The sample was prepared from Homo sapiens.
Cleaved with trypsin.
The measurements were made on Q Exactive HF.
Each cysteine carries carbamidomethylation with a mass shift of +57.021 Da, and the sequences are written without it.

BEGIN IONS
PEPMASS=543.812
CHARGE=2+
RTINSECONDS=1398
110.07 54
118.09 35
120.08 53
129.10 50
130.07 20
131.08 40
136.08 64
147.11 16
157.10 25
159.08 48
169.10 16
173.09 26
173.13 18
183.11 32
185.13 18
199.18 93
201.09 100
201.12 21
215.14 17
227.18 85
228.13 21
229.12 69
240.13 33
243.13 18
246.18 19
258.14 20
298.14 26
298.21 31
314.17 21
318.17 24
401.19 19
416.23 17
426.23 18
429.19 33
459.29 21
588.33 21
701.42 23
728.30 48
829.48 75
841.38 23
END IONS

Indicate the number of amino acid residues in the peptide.
11 residues long.

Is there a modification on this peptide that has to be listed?
No, none.

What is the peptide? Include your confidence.
SAVGALEAQLK
Confidence in the match: confident, 99%
Close rivals: none

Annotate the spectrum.
y8 at 829.48, y1-H2O at 129.10, b2 at 159.08, a2 at 131.08, b3-H2O at 240.13, y6 at 701.42, int. AVG at 228.13, y4 at 459.29, int. ALE at 314.17, y5 at 588.33, b3 at 258.14, y1 at 147.11

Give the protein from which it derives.
Cathepsin S (CTSS, P25774), residues 143 to 153.